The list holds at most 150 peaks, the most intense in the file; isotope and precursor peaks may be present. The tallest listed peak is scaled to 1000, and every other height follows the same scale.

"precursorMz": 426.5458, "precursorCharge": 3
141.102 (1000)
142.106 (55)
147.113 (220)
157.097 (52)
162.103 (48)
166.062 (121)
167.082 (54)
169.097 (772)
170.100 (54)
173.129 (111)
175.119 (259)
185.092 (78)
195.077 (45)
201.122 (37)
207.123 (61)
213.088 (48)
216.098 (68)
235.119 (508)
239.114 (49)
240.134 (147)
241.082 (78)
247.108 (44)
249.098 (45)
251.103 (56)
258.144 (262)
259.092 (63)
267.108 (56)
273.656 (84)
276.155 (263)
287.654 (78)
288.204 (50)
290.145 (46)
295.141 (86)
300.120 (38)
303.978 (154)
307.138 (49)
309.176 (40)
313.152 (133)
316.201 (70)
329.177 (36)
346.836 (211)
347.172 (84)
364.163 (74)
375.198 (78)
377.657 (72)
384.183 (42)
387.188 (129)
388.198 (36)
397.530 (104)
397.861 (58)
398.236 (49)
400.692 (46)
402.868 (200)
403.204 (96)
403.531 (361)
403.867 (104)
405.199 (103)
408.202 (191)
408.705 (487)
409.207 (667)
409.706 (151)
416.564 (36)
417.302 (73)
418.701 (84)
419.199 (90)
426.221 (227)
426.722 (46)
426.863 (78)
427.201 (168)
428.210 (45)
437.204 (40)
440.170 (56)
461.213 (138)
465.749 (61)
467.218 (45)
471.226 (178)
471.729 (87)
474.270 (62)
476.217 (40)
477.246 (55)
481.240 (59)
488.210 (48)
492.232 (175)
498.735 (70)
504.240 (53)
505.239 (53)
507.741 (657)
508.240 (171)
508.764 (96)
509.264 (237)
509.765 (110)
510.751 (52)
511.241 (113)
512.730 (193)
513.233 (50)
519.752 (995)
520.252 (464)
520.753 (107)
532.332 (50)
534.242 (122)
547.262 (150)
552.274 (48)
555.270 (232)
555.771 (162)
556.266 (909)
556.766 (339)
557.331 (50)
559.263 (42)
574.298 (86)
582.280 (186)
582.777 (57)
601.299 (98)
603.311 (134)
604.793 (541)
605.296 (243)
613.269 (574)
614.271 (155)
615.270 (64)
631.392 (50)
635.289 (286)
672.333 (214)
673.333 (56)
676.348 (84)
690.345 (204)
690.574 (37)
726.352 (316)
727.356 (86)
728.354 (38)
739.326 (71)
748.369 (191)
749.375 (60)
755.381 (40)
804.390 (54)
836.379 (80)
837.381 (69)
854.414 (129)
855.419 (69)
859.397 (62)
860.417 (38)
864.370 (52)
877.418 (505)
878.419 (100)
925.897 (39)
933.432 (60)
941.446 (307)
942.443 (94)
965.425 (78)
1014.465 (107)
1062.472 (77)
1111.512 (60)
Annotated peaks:
y1 175.12
y2 290.15
y5 613.27
y5²⁺ 307.14
y6 726.35
y7 854.41
y8 941.45
y8²⁺ 471.23
y9²⁺ 519.75
y9³⁺ 346.84
y10²⁺ 555.27
y11³⁺ 402.87
b2 169.10
b3 240.13
b6 552.27
y7-H2O²⁺ 418.70
y7-NH3²⁺ 419.20
y9-H2O²⁺ 510.75
y9-NH3²⁺ 511.24
a2 141.10
internal PSQ-H2O 295.14
internal PSQ 313.15
internal PAPSQ 481.24
a2 13C 142.11
b2 13C 170.10
y9³⁺ 13C 347.17
y11³⁺ 13C 403.20
y8²⁺ 13C 471.73
y9²⁺ 13C 520.25
y9²⁺ 13C2 520.75
y10²⁺ 13C 555.77
y5 13C 614.27
y5 13C2 615.27
y6 13C 727.36
y6 13C2 728.35
y7 13C 855.42
y8 13C 942.44
Peptide: APAPSQLGEHDR
Certainty: 0.99
Molecular formula: C53H84N18O19
Calculated monoisotopic mass: 1276.6160 Da
Mass error: -0.3 ppm
Intensity explained: 35%
Source protein: Zona occludens protein 1 (TJP1, A0AAA9S4Y0)
Order not shown by the fragments: G8-H10
Apparently also in the isolation window: APPHELTEEEK/3 at m/z 427.21, with y1 147.11, y2 276.16, y3 405.20, y4 534.24, y5 635.29, y6 748.37, y7 877.42

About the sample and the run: Organism: Bos taurus. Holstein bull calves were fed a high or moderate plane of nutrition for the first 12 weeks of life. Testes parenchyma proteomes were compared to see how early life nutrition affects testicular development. Sample details: material: testes parenchyma. Cleavage enzyme: trypsin. Note that the data were acquired on Q Exactive with HCD fragmentation.